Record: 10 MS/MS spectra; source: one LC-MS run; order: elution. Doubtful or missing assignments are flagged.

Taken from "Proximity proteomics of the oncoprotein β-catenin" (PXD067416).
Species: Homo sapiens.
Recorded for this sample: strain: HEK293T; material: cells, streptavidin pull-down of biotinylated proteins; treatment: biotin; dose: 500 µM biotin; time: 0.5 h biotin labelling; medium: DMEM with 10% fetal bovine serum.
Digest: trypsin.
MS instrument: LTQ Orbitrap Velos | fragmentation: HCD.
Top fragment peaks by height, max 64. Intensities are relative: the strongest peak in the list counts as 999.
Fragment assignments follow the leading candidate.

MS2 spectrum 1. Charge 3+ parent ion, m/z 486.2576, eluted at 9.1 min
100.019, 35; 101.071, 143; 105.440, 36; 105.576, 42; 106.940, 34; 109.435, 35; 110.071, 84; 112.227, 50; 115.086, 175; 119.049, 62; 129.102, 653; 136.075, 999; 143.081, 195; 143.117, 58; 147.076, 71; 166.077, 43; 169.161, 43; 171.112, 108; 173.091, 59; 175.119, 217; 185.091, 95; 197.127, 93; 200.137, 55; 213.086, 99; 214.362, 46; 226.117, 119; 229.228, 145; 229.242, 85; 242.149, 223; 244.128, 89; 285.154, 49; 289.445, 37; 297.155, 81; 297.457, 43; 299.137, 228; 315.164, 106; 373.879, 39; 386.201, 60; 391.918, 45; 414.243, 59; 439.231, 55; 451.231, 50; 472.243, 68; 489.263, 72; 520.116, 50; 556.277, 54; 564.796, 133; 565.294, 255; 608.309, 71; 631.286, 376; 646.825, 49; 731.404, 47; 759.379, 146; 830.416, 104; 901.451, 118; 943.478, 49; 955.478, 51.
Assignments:
ion	m/z
y1	175.119
y8	631.286
y9	759.379
y10	830.416
y11	901.451
y11++	451.231
y15++	608.309
b2	143.081
b3	242.149
a2	115.086
internal AAT-H2O	226.117
internal AAT	244.128
internal AATA	315.164
Hits: {"AAVAATAAAKGNGGGGGR": "90%"}
Formula: C58H101N23O21; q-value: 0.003; Residues the ladder does not order: A4-A7, G11-G17

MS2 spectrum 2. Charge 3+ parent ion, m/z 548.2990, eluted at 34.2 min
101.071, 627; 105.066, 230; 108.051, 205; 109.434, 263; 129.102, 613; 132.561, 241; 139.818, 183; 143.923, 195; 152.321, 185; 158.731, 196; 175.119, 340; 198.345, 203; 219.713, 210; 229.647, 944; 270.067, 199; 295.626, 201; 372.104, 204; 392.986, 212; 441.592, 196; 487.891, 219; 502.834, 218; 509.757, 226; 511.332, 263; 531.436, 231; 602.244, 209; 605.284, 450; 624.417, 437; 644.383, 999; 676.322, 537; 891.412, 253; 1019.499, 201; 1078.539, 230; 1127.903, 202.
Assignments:
ion	m/z
y1	175.119
y5	605.284
y6	676.322
y8	891.412
b4	511.332
b5	624.417
imm(Q)	101.071
Hits: {"IRQLLQSQATEAER": "90%"}
Formula: C68H119N23O24; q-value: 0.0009; Residues the ladder does not order: I1-L4, S7-Q8, T10-E13

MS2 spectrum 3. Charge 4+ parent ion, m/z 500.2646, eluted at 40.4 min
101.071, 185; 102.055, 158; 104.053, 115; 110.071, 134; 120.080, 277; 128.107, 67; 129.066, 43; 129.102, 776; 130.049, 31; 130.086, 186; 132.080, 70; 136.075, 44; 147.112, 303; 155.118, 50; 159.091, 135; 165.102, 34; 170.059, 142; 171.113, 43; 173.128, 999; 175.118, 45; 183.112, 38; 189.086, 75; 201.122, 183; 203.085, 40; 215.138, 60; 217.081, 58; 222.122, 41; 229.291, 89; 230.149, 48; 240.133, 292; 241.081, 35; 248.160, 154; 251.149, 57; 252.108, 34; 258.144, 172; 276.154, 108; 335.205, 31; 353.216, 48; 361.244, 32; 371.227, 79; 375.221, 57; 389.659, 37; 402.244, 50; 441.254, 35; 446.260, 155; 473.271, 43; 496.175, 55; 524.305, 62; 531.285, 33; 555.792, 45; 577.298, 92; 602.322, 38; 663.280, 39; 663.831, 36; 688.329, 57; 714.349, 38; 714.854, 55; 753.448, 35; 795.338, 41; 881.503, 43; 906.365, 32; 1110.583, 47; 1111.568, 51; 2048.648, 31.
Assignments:
ion	m/z
y1	147.112
y2	248.160
y3	361.244
y4	524.305
y6	753.448
y8	881.503
y8++	441.254
y11	1110.583
y11++	555.792
y13++	663.831
y14++	714.349
b2	201.122
y1-H2O	129.102
y1-NH3	130.086
y2-H2O	230.149
b2-H2O	183.112
a2	173.128
internal EKI-H2O	353.216
internal EKI	371.227
imm(E)	102.055
imm(Y)	136.075
y14++ isotope	714.854
y11 isotope	1111.568
Hits: {"TVEKITSEGGDGATKYITK": "99%"}
Formula: C86H144N22O32; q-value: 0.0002; Residues the ladder does not order: T1-V2, E3-I5, S7-E8, G9-D11, G12-A13, T14-K15

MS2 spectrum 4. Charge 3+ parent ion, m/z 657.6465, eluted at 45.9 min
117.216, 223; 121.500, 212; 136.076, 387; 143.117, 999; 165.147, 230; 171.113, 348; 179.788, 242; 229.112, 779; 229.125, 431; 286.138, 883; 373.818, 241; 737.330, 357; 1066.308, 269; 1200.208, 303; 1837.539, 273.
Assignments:
ion	m/z
y5++	286.138
y4-NH3++	229.112
Hits: {"GMPLPTSSRDASEAPDPSR": "60%", "none of these": "40%"}

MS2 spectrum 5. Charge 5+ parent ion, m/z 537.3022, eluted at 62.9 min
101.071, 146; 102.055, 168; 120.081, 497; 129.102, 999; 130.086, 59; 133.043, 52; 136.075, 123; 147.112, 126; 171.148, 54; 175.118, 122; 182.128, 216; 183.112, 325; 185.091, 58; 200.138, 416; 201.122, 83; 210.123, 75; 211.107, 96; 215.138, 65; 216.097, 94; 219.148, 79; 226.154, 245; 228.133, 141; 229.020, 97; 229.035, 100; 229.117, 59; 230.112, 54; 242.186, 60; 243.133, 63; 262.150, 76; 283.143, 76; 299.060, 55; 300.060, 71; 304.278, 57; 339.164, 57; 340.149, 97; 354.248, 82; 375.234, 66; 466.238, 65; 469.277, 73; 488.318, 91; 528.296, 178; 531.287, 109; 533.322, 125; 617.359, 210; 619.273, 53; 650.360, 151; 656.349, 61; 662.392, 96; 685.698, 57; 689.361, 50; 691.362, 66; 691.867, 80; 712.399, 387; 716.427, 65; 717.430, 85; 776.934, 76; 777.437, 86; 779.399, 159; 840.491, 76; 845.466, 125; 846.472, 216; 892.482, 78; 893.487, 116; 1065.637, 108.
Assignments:
ion	m/z
y1	175.118
y6	712.399
y7	840.491
y9	1065.637
y9++	533.322
y14++	776.934
b2	242.186
b4	488.318
b5	617.359
y4-NH3	469.277
internal PKK	354.248
internal KVF	375.234
imm(Q)	101.071
imm(E)	102.055
imm(F)	120.081
y14++ isotope	777.437
Hits: {"IKVFEGQTNIETSGLPKKPEITPR": "90%"}
Formula: C120H200N32O37; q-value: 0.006; Residues the ladder does not order: I1-K2, V3-F4, G6-I10, E11-L15, P16-K17, P19-P23

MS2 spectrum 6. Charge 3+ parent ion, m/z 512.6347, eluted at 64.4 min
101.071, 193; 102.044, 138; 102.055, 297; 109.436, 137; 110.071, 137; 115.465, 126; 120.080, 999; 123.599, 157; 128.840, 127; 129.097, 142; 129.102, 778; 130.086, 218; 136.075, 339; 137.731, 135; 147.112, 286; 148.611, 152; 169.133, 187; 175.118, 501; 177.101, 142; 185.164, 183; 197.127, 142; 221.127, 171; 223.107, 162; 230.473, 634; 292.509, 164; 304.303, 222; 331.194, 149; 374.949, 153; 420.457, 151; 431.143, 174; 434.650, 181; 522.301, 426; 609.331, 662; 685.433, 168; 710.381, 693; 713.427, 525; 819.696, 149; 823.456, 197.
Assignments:
ion	m/z
y1	175.118
y4	522.301
y5	609.331
y6	710.381
y7	823.456
b6	713.427
a6	685.433
imm(E)	102.055
imm(F)	120.080
Hits: {"KRLSVELTSSLFR": "90%"}
Formula: C68H118N20O20; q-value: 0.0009; Residues the ladder does not order: K1-E6, S10-F12

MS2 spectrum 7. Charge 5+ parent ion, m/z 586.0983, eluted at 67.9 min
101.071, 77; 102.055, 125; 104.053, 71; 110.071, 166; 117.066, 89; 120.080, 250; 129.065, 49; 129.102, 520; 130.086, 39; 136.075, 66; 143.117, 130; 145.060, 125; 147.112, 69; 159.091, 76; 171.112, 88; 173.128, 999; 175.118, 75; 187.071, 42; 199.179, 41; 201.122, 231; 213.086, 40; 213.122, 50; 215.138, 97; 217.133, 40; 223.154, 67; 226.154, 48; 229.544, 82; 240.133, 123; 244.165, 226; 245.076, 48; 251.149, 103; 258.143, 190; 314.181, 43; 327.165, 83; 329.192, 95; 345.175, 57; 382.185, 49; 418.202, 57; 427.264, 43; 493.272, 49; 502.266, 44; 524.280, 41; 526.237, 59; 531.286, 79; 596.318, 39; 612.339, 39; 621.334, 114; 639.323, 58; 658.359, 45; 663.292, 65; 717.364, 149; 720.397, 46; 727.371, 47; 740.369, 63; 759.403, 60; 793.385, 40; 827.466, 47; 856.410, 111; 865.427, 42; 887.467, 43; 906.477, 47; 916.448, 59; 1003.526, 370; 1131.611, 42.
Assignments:
ion	m/z
y1	175.118
y3	329.192
y6	658.359
y7	759.403
y8	906.477
y9	1003.526
y9++	502.266
y10	1131.611
y15++	865.427
b2	145.060
b3	258.143
b4	345.175
b3-H2O	240.133
b4-H2O	327.165
a2	117.066
internal PFH	382.185
internal PFHLT	596.318
imm(Q)	101.071
imm(E)	102.055
imm(H)	110.071
imm(F)	120.080
Hits: {"SGISLGSPFHLTPDQEEKPFTSNKGPR": "90%"}
Formula: C129H200N36O42; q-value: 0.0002; Residues the ladder does not order: S1-G2, L5-T12, P13-E17, S22-K24, G25-P26
Probably mixed in: HIEIQVLGDKHGNALWLNER/4 at m/z 586.31, with b2 251.149, y3 418.202, b4 493.272, y4 531.286, b5 621.334, y5 717.364, b6 720.397

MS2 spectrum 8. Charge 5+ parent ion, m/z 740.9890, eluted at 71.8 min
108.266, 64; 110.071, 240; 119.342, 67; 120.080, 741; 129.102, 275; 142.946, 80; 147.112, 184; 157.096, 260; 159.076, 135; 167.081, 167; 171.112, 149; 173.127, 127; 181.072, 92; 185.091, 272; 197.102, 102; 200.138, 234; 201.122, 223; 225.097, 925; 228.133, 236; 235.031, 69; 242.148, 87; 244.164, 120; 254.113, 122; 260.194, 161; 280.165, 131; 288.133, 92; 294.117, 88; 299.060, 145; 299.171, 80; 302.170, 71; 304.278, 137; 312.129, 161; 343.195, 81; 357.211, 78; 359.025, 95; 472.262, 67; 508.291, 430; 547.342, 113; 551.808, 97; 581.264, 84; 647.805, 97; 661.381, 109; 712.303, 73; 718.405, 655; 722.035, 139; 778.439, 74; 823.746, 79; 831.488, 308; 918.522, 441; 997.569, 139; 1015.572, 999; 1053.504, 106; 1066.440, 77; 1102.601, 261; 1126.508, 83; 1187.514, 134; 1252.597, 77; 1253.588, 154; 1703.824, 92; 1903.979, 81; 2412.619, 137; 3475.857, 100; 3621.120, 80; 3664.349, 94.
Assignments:
ion	m/z
y1	147.112
y2	260.194
y5	547.342
y6	661.381
y7	718.405
y8	831.488
y9	918.522
y10	1015.572
y10++	508.291
y11	1102.601
y11++	551.808
b2	225.097
b3	312.129
y1-H2O	129.102
y10-H2O	997.569
b3-H2O	294.117
a2	197.102
internal SP-CO	157.096
internal SA	159.076
internal SP-H2O	167.081
internal LG	171.112
internal SL-CO	173.127
internal SP	185.091
internal NL-CO	200.138
internal SL	201.122
internal NL	228.133
internal TLS	302.170
imm(H)	110.071
imm(F)	120.080
Hits: {"SHSLSQHTATSSKKPAFNLSAFGTLSPSLGNSSILK": "90%"}
Formula: C162H262N46O53; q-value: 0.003; Residues the ladder does not order: S1-H2, L4-L25, S32-I34

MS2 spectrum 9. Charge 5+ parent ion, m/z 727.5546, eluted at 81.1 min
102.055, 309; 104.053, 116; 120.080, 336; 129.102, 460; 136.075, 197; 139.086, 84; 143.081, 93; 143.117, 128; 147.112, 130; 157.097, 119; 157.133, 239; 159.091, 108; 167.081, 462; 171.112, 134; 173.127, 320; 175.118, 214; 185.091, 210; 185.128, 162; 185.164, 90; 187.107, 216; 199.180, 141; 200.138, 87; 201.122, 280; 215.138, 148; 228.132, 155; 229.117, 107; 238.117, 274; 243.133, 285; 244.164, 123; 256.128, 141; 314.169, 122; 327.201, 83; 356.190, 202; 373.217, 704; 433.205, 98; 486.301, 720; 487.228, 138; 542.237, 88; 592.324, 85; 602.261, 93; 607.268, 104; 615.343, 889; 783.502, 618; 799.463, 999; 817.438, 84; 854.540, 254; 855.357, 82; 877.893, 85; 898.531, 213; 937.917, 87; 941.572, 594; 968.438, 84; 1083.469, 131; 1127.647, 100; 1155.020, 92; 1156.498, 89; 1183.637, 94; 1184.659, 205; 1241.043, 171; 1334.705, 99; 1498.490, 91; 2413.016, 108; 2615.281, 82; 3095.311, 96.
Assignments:
ion	m/z
y1	175.118
y3	373.217
y4	486.301
y5	615.343
y7	799.463
y8	898.531
b3++	159.091
b8	855.357
b9	968.438
b10	1083.469
b10++	542.237
b17++	937.917
b22++	1241.043
y3-NH3	356.190
internal PSA-H2O	238.117
internal PSA	256.128
internal ALE	314.169
imm(E)	102.055
imm(F)	120.080
Hits: {"TKSHDDGNIDLESDSFLKFDSEPSAVALELPTR": "90%"}
Formula: C157H245N41O58; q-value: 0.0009; Residues the ladder does not order: T1-S3, H4-N8, L11-L17, K18-E22, P23-A25, A27-L28, P31-T32

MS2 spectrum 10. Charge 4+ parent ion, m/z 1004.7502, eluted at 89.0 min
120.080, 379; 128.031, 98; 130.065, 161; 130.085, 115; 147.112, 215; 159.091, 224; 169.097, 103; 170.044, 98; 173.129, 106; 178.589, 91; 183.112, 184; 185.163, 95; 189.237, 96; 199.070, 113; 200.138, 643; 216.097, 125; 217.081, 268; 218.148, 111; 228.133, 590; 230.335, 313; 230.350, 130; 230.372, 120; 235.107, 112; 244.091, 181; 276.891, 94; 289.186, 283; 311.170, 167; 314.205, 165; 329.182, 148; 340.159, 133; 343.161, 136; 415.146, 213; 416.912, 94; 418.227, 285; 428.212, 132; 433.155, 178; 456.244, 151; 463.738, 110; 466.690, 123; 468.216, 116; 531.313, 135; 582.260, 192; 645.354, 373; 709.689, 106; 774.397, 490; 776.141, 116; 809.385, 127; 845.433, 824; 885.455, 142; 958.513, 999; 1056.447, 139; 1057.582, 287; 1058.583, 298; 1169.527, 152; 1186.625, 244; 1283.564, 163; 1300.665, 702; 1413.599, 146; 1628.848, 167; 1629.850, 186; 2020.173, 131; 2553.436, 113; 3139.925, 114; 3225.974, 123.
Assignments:
ion	m/z
y1	147.112
y2	218.148
y3	289.186
y4	418.227
y5	531.313
y6	645.354
y7	774.397
y8	845.433
y9	958.513
y10	1057.582
y11	1186.625
y12	1300.665
y15	1628.848
b2	228.133
b8	809.385
b11	1169.527
b12	1283.564
y1-NH3	130.085
b13-NH3	1413.599
a2	200.138
internal SE-H2O	199.070
internal NT	216.097
internal SE	217.081
internal FS	235.107
internal NE	244.091
internal LNT-H2O	311.170
internal TVI	314.205
internal LNT	329.182
internal PGGQ	340.159
internal NEV	343.161
internal IAEN	428.212
internal SEDT	433.155
internal INEV	456.244
internal PGGQQ	468.216
internal PGGQQN	582.260
imm(F)	120.080
imm(W)	159.091
y10 isotope	1058.583
y15 isotope	1629.850
Hits: {"NLPGGQQNSSWNFSEDTVISILNTINEVIAENLEAAK": "90%"}
Formula: C174H275N47O62; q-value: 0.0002; Residues the ladder does not order: N1-L2, P3-N8, S9-W11, F13-L22, N23-I25